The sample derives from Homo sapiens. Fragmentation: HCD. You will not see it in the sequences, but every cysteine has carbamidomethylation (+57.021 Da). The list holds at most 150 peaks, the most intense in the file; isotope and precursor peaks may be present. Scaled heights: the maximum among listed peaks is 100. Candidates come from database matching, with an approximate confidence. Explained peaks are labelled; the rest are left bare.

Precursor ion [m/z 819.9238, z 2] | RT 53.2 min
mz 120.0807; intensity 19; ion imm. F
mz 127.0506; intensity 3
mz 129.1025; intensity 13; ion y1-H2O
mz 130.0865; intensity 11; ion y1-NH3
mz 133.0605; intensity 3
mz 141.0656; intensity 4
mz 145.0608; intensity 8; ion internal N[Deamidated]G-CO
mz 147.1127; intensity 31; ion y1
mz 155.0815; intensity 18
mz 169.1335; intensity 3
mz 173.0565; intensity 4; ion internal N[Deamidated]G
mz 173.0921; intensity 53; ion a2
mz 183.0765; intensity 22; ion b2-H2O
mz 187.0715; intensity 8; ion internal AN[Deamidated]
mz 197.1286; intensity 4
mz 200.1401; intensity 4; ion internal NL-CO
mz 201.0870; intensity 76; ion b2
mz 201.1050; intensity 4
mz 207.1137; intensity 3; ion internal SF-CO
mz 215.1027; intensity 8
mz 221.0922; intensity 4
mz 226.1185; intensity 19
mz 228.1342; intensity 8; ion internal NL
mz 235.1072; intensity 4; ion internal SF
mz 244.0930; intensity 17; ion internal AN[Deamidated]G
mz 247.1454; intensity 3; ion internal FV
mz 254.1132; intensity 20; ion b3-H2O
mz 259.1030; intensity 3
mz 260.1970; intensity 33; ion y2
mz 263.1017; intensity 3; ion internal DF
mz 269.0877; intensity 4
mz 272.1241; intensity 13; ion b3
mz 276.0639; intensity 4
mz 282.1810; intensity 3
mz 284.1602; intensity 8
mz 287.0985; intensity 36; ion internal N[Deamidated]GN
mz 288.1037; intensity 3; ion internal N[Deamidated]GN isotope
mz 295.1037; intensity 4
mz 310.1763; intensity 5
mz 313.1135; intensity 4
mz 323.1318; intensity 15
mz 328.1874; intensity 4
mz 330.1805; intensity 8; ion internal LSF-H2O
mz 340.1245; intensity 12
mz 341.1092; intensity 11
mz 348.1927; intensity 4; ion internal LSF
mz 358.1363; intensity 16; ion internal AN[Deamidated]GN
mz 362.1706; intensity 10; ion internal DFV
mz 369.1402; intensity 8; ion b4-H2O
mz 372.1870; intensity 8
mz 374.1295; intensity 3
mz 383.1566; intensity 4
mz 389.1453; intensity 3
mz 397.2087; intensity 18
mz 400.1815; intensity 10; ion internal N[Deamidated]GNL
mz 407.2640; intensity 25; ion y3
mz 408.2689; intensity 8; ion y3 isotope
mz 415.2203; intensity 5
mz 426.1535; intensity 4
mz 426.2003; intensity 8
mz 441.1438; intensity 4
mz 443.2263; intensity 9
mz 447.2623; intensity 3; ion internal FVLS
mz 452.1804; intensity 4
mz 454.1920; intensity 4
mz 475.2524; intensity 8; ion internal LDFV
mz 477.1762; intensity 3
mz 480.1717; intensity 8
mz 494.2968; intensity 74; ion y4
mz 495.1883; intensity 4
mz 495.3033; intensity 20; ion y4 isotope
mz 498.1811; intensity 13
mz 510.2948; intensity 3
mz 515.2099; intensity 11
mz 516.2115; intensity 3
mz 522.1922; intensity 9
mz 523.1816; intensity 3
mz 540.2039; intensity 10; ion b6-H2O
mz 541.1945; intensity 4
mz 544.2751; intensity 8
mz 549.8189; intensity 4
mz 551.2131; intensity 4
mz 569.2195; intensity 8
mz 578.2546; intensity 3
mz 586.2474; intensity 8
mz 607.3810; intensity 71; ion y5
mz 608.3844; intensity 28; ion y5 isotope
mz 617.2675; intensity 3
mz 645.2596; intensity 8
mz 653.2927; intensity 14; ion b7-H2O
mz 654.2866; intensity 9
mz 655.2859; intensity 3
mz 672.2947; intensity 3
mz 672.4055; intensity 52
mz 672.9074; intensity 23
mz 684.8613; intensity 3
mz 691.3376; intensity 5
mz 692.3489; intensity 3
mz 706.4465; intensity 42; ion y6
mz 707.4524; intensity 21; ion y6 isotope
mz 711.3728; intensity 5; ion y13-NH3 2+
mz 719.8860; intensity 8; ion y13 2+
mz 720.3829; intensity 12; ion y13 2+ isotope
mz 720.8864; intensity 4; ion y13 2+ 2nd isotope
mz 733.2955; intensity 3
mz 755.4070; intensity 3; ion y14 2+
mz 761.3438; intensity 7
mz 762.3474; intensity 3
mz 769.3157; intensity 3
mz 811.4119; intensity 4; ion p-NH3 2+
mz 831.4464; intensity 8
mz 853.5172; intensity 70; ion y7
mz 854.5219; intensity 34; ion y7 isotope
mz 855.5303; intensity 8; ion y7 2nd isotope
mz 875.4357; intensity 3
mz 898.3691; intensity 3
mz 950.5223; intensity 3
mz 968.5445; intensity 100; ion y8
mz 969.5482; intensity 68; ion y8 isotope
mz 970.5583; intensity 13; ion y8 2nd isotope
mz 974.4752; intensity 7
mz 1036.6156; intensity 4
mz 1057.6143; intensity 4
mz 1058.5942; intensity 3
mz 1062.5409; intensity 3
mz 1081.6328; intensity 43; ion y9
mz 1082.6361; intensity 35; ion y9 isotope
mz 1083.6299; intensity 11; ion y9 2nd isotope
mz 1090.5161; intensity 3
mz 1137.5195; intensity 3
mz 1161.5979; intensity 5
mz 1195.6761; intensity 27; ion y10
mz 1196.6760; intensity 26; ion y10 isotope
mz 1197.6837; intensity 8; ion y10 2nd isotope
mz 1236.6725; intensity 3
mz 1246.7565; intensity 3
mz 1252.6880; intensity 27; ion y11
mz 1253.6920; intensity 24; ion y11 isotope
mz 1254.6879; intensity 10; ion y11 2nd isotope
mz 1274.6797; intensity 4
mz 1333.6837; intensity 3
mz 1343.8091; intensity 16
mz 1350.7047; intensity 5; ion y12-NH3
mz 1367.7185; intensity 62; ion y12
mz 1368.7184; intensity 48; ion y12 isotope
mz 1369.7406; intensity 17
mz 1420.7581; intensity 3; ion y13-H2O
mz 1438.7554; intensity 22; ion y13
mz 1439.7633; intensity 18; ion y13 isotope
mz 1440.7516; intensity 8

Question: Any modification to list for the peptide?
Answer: Yes, deamidation on N4.

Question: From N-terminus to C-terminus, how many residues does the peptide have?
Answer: A total of 15 residues.

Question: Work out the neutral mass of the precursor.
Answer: It is 1637.833 Da, since (m/z − 1.00728) × 2 gives that value.

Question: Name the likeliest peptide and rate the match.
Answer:
1) EAAN[Deamidated]GNLDFVLSFLK	confident